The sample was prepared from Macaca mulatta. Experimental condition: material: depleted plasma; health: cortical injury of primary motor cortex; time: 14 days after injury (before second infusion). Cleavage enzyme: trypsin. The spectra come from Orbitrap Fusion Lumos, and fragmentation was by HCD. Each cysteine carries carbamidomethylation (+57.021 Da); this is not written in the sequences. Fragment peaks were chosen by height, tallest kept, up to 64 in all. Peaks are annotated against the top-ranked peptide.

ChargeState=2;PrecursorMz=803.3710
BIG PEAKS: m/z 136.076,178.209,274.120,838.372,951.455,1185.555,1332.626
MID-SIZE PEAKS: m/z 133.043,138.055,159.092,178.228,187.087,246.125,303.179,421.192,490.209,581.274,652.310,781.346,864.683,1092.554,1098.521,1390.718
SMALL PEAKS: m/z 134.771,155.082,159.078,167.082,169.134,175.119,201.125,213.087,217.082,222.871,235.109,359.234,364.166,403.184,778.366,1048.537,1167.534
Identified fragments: 175.12 y1; 303.18 y3; 581.27 y5; 652.31 y6; 781.35 y7; 838.37 y8; 951.46 y9; 1098.52 y10; 1185.56 y11; 1332.63 y12; 274.12 b2; 421.19 b3; 1167.53 y11-H2O; 403.18 b3-H2O; 490.21 b4-H2O; 246.13 a2; 235.11 int(FS); 136.08 imm(Y); 159.09 imm(W)
Candidates:
1. SWFSFLGEAYDGAR (prob. 0.99)
Mods: none
Elemental formula: C75H100N18O22
Calculated mass: 1604.7260 Da
Matched intensity: 67%
Cleavages seen: 10 of 13
Precursor neutral mass: 1604.727 Da